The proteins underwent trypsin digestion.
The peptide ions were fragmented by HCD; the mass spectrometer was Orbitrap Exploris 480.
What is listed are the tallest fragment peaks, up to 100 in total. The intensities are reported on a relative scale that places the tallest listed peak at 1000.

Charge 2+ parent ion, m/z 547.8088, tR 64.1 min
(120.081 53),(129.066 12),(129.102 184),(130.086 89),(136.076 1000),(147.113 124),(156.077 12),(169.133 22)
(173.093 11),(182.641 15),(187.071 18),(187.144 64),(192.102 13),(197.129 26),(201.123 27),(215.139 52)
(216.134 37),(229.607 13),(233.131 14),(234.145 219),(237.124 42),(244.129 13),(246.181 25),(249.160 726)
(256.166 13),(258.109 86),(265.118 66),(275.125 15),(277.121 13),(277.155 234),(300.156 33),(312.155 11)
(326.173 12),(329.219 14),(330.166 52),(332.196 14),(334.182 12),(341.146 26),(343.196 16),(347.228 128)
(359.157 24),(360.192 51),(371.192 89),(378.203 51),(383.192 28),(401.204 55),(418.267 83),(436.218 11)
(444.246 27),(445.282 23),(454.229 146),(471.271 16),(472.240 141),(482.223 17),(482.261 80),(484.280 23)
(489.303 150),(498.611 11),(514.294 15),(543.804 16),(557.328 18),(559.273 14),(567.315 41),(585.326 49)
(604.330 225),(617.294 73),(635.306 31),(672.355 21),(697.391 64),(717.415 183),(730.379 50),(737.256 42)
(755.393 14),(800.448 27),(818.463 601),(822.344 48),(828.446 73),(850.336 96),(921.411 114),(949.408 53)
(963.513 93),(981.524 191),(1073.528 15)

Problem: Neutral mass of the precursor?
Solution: Taking the proton mass 1.00728 off the m/z and then multiplying by 2 gives 1093.603 Da.

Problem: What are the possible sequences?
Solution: IYTLDAAISK
How sure: 99%
Other candidates: -

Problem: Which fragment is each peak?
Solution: y1-H2O 129.102 | y1-NH3 130.086 | Imm-Y 136.076 | y1 147.113 | internal DA 187.071 | internal TL-CO 187.144 | internal TL-H2O 197.129 | internal IS 201.123 | internal TL 215.139 | y2-H2O 216.134 | y2 234.145 | internal YT-CO 237.124 | a2 249.160 | internal AAI 256.166 | internal DAA 258.109 | internal YT 265.118 | b2 277.155 | internal LDA 300.156 | internal TLD-H2O 312.155 | y3-H2O 329.219 | internal TLD 330.166 | internal AAIS 343.196 | y3 347.228 | b3-H2O 360.192 | internal LDAA 371.192 | b3 378.203 | internal TLDA 401.204 | y4 418.267 | y9-H2O++ 482.261 | y5 489.303 | y6 604.330 | y7 717.415 | b7-H2O 730.379 | y8-H2O 800.448 | y8 818.463 | y9-H2O 963.513 | y9 981.524

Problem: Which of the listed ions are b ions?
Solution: b2 and b3.

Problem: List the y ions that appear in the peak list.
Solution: y1, y2, y3, y4, y5, y6, y7, y8 and y9.

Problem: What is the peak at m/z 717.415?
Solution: Identity of m/z 717.415: y7 - the last 7 residues (LDAAISK), charge 1+.

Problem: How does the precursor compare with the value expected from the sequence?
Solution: +1.0 ppm, based on a calculated m/z of 547.8082.